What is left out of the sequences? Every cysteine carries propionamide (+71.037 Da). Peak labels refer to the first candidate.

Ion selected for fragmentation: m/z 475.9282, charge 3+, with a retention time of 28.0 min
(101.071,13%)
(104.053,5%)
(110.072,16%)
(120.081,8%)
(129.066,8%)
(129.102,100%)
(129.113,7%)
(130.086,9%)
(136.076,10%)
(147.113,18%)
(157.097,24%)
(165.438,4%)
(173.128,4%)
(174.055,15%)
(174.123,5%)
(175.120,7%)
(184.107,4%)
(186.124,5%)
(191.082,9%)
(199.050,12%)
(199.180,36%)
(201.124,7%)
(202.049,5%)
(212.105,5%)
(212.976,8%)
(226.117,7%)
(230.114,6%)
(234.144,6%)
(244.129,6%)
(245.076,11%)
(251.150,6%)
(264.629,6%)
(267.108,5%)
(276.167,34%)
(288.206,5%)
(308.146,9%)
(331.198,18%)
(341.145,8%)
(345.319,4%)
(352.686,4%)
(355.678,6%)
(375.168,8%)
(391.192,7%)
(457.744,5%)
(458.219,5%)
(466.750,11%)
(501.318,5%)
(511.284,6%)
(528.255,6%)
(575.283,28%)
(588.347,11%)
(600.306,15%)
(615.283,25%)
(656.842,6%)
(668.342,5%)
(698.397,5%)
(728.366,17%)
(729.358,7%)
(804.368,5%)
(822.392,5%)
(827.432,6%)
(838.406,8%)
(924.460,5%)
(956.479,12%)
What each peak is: 110.072 imm H | 129.113 imm R | 175.120 y1+ | 199.180 a2+ | 264.629 y4++ | 276.167 y2+ | 308.146 y5++ | 355.678 y6-H2O++ | 391.192 y3+ | 528.255 y4+ | 600.306 y10++ | 615.283 y5+ | 656.842 y11++ | 698.397 b6+ | 728.366 y6+ | 827.432 y7+ | 956.479 y8+
Proposed peptide: LIDKEVISHDTR
Assignment confidence: 0.99
Elemental formula: C61H104N18O21
Theoretical neutral mass: 1424.7623 Da
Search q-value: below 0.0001
From protein: NADH-cytochrome b5 reductase 3 (CYB5R3, P07514)
Protein positions: 47-58
Measured neutral mass: 1424.763 Da
Order not fixed by the main ion series: D3-K4

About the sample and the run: Taxon: Bos taurus. The sample: strain: German Holstein; material: kidney cortex and medulla; medium: total mixed ration, 15% crude protein. The peptides come from proteins digested with trypsin. The instrument used was Q Exactive HF.